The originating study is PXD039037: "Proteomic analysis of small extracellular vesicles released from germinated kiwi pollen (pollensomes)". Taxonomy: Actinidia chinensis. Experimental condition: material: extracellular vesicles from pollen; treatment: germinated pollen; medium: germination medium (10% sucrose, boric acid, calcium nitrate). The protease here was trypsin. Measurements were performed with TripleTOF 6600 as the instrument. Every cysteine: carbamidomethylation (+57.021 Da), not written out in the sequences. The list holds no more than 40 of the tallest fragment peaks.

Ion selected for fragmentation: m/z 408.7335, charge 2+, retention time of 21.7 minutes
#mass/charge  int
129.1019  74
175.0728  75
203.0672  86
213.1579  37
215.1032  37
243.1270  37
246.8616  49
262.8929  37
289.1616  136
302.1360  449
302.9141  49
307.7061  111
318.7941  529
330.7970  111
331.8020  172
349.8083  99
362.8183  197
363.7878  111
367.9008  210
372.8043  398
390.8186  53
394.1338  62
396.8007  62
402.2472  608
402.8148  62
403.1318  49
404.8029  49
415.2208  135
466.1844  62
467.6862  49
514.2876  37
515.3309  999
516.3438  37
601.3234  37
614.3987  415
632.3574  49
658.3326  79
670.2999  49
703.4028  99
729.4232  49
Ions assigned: y2 +NR 289.1616; y3 +L 402.2472; y4 +L 515.3309; y5 +V 614.3987; y5++ 307.7061; y6 +D 729.4232; b2 +SD 203.0672; b3 +V 302.1360; b4 +L 415.2208; a2 175.0728; int. DV 215.1032
Call: SDVLLNR
ID confidence: 99%
Lower-ranked matches: nothing close
Modifications: none
Elemental formula: C34H61N11O12
Precursor mass error: +2.9 ppm
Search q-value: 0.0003
Taxon: Actinidia chinensis
Measured neutral mass: 815.452 Da